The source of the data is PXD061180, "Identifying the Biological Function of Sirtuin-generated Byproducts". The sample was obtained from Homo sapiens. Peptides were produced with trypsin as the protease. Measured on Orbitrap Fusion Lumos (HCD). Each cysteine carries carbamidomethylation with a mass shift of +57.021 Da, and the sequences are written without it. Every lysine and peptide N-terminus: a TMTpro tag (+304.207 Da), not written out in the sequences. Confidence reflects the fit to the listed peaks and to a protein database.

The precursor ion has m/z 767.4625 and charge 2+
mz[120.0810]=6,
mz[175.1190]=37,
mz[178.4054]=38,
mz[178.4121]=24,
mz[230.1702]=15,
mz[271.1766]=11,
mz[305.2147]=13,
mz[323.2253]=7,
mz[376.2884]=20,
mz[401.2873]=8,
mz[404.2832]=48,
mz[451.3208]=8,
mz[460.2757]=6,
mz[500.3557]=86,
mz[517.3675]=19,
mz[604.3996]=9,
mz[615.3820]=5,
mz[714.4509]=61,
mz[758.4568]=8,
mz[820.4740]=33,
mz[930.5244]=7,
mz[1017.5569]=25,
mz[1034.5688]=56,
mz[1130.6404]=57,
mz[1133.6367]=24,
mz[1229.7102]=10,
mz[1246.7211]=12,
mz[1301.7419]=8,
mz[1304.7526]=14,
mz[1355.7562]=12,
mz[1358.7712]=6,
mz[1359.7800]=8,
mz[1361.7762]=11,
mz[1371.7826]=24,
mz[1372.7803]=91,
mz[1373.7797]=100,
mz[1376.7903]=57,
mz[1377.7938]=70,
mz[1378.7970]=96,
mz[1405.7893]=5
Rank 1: VLSTDVDVILR
Confidence: 99%
Also possible: none close
Precursor error: +0.4 ppm; Intensity explained: 47%; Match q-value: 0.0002; From protein: Palmitoyl-protein thioesterase ABHD10, mitochondrial (ABHD10, Q9NUJ1); Protein positions: 264-274; Precursor neutral mass: 1532.910 Da
Matched peaks:
ion	m/z
y1	175.1190
y2-NH3	271.1766
cleaved tag	305.2147
a1	376.2884
y3	401.2873
b1	404.2832
y4	500.3557
b2	517.3675
b3	604.3996
y5	615.3820
y6	714.4509
parent-H2O^2	758.4568
b5	820.4740
y8	930.5244
y9	1017.5569
b7	1034.5688
y10	1130.6404
b8	1133.6367
b9	1246.7211